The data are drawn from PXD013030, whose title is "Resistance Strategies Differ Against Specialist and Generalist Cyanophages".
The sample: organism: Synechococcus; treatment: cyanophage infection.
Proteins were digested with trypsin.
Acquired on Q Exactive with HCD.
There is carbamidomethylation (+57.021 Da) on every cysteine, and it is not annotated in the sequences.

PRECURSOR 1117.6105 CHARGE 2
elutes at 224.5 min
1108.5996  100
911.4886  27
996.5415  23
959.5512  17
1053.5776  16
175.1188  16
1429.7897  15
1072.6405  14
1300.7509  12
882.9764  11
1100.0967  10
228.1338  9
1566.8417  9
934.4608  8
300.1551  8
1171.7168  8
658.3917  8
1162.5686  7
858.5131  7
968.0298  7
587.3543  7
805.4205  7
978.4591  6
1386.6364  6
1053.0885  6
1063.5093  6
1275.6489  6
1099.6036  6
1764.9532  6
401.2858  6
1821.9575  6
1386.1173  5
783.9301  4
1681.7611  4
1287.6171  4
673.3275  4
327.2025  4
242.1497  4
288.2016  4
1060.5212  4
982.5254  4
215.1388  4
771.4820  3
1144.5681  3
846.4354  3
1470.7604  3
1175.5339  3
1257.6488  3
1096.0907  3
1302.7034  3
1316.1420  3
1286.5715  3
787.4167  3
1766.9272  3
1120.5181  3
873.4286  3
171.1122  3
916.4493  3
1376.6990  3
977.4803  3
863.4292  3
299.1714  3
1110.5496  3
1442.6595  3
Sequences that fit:
  ELGLGPTHEEVITSLAGELLR [0.90]
Elemental formula: C98H164N26O33; Precursor error: +4.9 ppm; Matched intensity: 77%; Bonds covered: 18 of 20; Neutral mass: 2233.206 Da
Assignments: 175.12: y1, 288.20: y2, 401.29: y3, 587.35: y5, 658.39: y6, 771.48: y7, 858.51: y8, 959.55: y9, 1072.64: y10, 1171.72: y11, 1300.75: y12, 1429.79: y13, 1566.84: y14, 783.93: y14^2, 1764.95: y16, 882.98: y16^2, 1821.96: y17, 911.49: y17^2, 968.03: y18^2, 996.54: y19^2, 1053.09: y20^2, 300.16: b3, 805.42: b8, 934.46: b9, 1063.51: b10, 1162.57: b11, 1275.65: b12, 1376.70: b13, 787.42: b8-18, 916.45: b9-18, 1144.57: b11-18, 1257.65: b12-18, 215.14: a2, 1108.60: p-18^2, 171.11: LG internal, 228.13: GLG internal, 242.15: LAG internal